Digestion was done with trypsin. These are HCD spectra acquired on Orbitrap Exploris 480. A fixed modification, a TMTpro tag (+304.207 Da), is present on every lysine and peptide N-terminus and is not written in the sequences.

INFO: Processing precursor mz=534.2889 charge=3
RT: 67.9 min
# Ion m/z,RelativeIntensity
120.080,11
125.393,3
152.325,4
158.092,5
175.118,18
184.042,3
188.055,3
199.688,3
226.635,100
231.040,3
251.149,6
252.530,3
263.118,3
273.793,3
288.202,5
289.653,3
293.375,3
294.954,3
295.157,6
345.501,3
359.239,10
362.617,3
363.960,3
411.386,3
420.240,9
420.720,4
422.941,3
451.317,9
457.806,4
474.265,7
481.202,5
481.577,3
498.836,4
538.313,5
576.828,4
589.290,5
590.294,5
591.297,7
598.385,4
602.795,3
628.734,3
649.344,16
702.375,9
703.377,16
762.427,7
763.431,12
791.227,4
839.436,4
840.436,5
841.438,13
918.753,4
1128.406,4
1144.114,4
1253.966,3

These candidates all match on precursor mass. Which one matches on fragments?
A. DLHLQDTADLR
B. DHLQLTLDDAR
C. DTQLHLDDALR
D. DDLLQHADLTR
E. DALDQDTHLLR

Which one? C, DTQLHLDDALR. Matched b and y ions: 5 for A, 5 for B, 10 for C, 5 for D and 4 for E.

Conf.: high
Explained peaks: 175.118 y1 | 649.344 b3 | 359.239 y3 | 702.375 y6 | 420.240 b1 | 762.427 b4 | 474.265 y4 | 158.092 y1-NH3 | 481.202 int HLDD | 288.202 y2 | 589.290 y5 | 839.436 y7